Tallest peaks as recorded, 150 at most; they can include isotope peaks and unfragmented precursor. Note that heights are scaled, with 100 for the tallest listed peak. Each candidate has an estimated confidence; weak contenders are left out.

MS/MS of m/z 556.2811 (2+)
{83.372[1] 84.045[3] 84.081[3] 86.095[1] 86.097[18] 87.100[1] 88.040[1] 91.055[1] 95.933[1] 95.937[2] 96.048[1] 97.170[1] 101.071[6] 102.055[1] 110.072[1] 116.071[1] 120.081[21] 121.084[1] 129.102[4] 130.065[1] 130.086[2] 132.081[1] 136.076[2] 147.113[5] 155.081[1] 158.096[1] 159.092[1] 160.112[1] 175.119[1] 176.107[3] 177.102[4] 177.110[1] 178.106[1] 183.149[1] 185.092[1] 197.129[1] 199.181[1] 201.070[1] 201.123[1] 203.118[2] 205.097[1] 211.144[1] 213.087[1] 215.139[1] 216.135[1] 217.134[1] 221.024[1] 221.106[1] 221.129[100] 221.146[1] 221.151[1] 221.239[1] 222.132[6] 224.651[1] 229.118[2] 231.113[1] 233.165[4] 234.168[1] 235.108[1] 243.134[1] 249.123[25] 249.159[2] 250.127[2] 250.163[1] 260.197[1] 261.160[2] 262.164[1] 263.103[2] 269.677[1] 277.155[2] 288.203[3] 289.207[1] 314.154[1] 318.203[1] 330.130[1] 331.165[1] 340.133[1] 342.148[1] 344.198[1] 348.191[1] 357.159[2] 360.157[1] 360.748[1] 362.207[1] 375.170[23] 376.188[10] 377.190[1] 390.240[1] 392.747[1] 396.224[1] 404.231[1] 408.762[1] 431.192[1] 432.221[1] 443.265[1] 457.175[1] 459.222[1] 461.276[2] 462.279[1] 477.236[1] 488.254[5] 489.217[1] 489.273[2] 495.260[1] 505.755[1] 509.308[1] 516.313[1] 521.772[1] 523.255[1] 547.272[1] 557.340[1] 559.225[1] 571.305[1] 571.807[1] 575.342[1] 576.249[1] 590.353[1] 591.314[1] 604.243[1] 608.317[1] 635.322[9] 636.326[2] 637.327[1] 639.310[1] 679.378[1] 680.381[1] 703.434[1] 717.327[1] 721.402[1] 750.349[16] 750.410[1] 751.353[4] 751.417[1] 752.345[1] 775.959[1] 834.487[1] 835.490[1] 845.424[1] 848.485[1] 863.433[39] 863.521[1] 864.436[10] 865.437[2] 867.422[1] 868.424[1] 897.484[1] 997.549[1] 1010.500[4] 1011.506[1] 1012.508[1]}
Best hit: TFLDFIC[+125.0477]K 0.90
Calculated mass: 1110.5420 Da
Precursor error: +5.1 ppm
Bond coverage: 7 of 7
From protein: Fiery mountain, isoform D (fmt, M9PEH8)
Species: Drosophila melanogaster
Neutral mass: 1110.548 Da
Residues the ladder does not order: none
Assigned peaks:
147.11,y1
375.17,y2
488.25,y3
635.32,y4
750.35,y5
863.43,y6
432.22,y6(2+)
1010.50,y7
505.76,y7(2+)
249.12,b2
362.21,b3
477.24,b4
129.10,y1-18
130.09,y1-17
357.16,y2-18
845.42,y6-18
231.11,b2-18
344.20,b3-18
459.22,b4-18
221.13,a2
547.27,precursor-18(2+)
201.12,internal LD-28
229.12,internal LD
233.17,internal FL-28
235.11,internal DF-28
261.16,internal FL
263.10,internal DF
314.15,internal IC[+125.0477]-28
342.15,internal IC[+125.0477]
376.19,internal FLD
489.22,internal FIC[+125.0477]
489.27,internal LDFI
523.26,internal FLDF
604.24,internal DFIC[+125.0477]
84.08,immonium K-17
86.10,immonium L/I
88.04,immonium D
120.08,immonium F
87.10,immonium L/I+i
121.08,immonium F+i
234.17,internal FL-28+i
250.13,b2+i
262.16,internal FL+i
377.19,internal FLD+i
636.33,y4+i
637.33,y4+2i
751.35,y5+i
864.44,y6+i
865.44,y6+2i
1011.51,y7+i
1012.51,y7+2i
Probable co-eluting peptide: LPGIQPLEILDSIKK, charge 3, m/z 555.34; its peaks: b2 211.14, b5 509.31, y5 590.35, y6 703.43, b8 848.49

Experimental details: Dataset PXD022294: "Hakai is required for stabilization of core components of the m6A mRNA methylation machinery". The sample comes from Drosophila melanogaster. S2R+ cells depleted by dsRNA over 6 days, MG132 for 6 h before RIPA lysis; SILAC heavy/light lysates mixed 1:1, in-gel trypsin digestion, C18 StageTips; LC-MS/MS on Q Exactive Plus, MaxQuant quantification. The sample: strain: S2R+; material: cells; genotype: control knockdown (lacZ dsRNA). Protease: trypsin. Tandem mass spectra were obtained on Q Exactive Plus by means of HCD fragmentation.